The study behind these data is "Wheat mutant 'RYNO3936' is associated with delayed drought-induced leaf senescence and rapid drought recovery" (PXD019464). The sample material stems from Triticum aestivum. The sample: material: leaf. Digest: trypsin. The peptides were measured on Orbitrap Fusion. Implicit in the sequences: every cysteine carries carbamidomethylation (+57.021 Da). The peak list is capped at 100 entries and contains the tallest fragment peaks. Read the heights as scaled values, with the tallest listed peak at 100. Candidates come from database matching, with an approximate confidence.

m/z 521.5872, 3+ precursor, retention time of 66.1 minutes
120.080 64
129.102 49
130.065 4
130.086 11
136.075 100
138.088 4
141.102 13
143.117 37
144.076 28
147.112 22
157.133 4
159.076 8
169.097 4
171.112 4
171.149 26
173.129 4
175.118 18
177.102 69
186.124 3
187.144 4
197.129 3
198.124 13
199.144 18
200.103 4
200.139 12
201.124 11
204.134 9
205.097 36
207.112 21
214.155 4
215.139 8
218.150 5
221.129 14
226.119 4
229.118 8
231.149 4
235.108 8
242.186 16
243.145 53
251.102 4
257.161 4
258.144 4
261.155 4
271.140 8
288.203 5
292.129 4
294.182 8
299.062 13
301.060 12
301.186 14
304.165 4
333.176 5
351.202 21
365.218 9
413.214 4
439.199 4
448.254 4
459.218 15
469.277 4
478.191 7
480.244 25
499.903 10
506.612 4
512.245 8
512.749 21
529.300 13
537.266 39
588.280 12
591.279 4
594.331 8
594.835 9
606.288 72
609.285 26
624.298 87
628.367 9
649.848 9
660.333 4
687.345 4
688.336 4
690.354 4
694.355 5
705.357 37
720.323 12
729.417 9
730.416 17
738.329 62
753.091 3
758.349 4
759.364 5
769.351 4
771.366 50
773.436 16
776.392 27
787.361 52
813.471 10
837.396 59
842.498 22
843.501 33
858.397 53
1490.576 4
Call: KNTDFVAYSGEGFK - secure
Elemental formula: C71H103N17O23; Theoretical neutral mass: 1561.7413 Da; Error: -1.0 ppm; Bonds covered: 11 of 13; Observed mass: 1561.740 Da; Residues the ladder does not order: K1-N2, T3-D4
Assigned peaks: [(147.112, "y1"), (294.182, "y2"), (351.202, "y3"), (480.244, "y4"), (537.266, "y5"), (624.298, "y6"), (787.361, "y7"), (858.397, "y8"), (243.145, "b2"), (459.218, "b4"), (606.288, "b5"), (705.357, "b6"), (776.392, "b7"), (129.102, "y1-H2O"), (130.086, "y1-NH3"), (769.351, "y7-H2O"), (226.119, "b2-NH3"), (588.280, "b5-H2O"), (687.345, "b6-H2O"), (759.364, "b7-NH3"), (143.117, "int(VA-CO)"), (171.112, "int(VA)"), (177.102, "int(GF-CO)"), (205.097, "int(GF)"), (207.112, "int(AY-CO)"), (235.108, "int(AY)"), (251.102, "int(YS)"), (478.191, "int(NTDF)"), (120.080, "Imm-F"), (136.075, "Imm-Y")]